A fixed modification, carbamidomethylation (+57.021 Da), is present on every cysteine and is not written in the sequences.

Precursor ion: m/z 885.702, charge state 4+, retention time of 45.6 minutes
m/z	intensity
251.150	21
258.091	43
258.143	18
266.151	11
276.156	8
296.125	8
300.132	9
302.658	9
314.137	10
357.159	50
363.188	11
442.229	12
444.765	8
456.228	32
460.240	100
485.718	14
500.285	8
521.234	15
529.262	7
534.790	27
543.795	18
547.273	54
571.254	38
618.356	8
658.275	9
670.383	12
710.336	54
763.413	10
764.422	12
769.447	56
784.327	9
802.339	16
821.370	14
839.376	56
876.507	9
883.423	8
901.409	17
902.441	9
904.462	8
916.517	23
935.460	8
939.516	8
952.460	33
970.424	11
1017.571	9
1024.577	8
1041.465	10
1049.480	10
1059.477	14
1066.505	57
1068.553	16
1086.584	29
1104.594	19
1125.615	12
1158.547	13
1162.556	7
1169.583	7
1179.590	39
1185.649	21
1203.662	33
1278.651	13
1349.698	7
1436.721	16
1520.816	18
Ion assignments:
m/z 276.156: y2
m/z 363.188: y3
m/z 460.240: y4
m/z 547.273: y5
m/z 710.336: y6
m/z 839.376: y7
m/z 952.460: y8
m/z 1066.505: y9
m/z 1179.590: y10
m/z 1278.651: y11
m/z 1349.698: y12
m/z 1436.721: y13
m/z 670.383: b6
m/z 769.447: b7
m/z 916.517: b8
m/z 1017.571: b9
m/z 1104.594: b10
m/z 1203.662: b11
m/z 258.143: y2-H2O
m/z 442.229: y4-H2O
m/z 529.262: y5-H2O
m/z 821.370: y7-H2O
m/z 1049.480: y9-NH3
m/z 1162.556: y10-NH3
m/z 500.285: b9-H2O^2
m/z 1086.584: b10-H2O
m/z 543.795: b10-H2O^2
m/z 1185.649: b11-H2O
m/z 258.091: int(PC)
m/z 296.125: int(PSE-H2O)
m/z 314.137: int(PSE)
m/z 357.159: int(VPC)
m/z 456.228: int(VPCV)
m/z 571.254: int(PCVVD)
Interpretation: LGIKEEVFTSVPCVVDSSGVSAVINLEYSPSEK [very strong]
PTMs: only the fixed ones
Formula: C156H251N37O54S
Monoisotopic mass: 3538.7753 Da
Bonds covered: 18 of 32
From protein: L-lactate dehydrogenase (U6HPC6)
Residues: 278-310
Taxon: Echinococcus multilocularis
Neutral mass: 3538.779 Da

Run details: The sample was prepared from Echinococcus multilocularis. Conditions of this sample: material: metacestode vesicle tissue; method: nanoLC C18, Q Exactive, data-dependent label-free. The protease used was trypsin. MS2 fragmentation method: HCD.